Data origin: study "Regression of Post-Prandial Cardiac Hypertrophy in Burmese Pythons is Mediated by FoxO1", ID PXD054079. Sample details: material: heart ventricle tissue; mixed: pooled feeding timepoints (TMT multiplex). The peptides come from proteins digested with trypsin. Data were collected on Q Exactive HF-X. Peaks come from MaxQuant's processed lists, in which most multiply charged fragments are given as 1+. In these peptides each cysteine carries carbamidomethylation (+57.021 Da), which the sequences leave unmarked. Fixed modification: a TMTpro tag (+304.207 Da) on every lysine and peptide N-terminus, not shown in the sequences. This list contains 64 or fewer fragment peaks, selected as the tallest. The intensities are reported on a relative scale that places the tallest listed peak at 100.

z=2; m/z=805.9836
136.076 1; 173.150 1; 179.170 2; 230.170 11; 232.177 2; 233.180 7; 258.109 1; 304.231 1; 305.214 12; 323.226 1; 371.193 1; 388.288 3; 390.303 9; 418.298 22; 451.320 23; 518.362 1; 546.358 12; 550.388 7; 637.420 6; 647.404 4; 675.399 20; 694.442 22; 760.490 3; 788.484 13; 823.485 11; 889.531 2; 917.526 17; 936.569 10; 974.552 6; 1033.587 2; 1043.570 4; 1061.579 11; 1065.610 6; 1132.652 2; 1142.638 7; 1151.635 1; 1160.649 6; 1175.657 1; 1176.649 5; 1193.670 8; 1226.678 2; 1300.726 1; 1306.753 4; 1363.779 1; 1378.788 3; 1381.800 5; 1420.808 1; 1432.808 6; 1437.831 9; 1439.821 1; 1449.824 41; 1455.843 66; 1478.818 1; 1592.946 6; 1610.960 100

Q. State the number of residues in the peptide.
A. 9 residues long.

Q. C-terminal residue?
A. Lysine [K].

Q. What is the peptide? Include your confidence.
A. LQELEGSVK, 0.99

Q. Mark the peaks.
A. 258.11 -> QE internal, 305.21 -> cleaved tag, 371.19 -> QEL internal, 390.30 -> a1+, 418.30 -> b1+, 451.32 -> y1+, 518.36 -> a2+, 546.36 -> b2+, 550.39 -> y2+, 637.42 -> y3+, 647.40 -> a3+, 675.40 -> b3+, 694.44 -> y4+, 760.49 -> a4+, 788.48 -> b4+, 823.49 -> y5+, 889.53 -> a5+, 917.53 -> b5+, 936.57 -> y6+, 974.55 -> b6+, 1033.59 -> a7+, 1043.57 -> b7-H2O+, 1061.58 -> b7+, 1065.61 -> y7+, 1132.65 -> a8+, 1142.64 -> b8-H2O+, 1160.65 -> b8+, 1175.66 -> y8-H2O+, 1176.65 -> y8-NH3+, 1193.67 -> y8+, 1610.96 -> prec+

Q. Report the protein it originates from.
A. Myosin heavy chain, embryonic smooth muscle isoform (LOC103051967, A0A9F2NIG3), residues 204 to 212.

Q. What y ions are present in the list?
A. y1, y2, y3, y4, y5, y6, y7 and y8.

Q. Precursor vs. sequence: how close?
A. The expected m/z is 805.9841, making the error -0.6 ppm.